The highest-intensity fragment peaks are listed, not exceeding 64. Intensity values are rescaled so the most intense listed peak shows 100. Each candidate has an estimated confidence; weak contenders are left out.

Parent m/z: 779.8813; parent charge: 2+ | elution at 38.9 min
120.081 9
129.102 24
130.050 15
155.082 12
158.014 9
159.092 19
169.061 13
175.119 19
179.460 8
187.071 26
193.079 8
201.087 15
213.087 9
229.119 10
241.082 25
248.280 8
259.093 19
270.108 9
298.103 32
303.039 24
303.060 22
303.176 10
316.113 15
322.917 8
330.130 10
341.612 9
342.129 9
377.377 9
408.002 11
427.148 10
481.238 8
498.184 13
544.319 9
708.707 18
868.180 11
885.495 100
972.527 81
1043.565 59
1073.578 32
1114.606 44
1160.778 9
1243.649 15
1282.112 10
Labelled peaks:
- y1, 175.119
- y2, 303.176
- y4, 544.319
- y7, 885.495
- y8, 972.527
- y9, 1043.565
- y10, 1114.606
- y11, 1243.649
- b2, 187.071
- b3, 316.113
- b2-18, 169.061
- b3-18, 298.103
- b4-18, 427.148
- b5-18, 498.184
- int(EA), 201.087
- int(EE-18), 241.082
- int(EE), 259.093
- int(EEA), 330.130
Possible identities:
- EGEEAASPMLQIQR (confidence 99%)
Molecular formula: C64H107N19O24S
Calculated monoisotopic mass: 1557.7457 Da
Precursor error: +1.5 ppm
Backbone bonds with an ion: 9 of 13
Protein match: Cytoplasmic dynein 1 heavy chain 1 (DYNC1H1, Q14204)
Location: 2404-2417
Neutral mass: 1557.748 Da
Termini: one end was not made by the enzyme
Order not shown by the fragments: E1-G2, P8-L10, Q11-I12

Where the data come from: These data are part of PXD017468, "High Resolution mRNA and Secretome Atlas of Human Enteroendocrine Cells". The sample derives from Homo sapiens. Sample details: material: organoid conditioned medium; treatment: forskolin; dose: 10 µM; time: 24 h secretion after 5 days differentiation; extract: 10 kDa filtrate, endogenous peptides. Proteolysis was carried out with trypsin. Note that the data were acquired on Q Exactive HF with HCD fragmentation.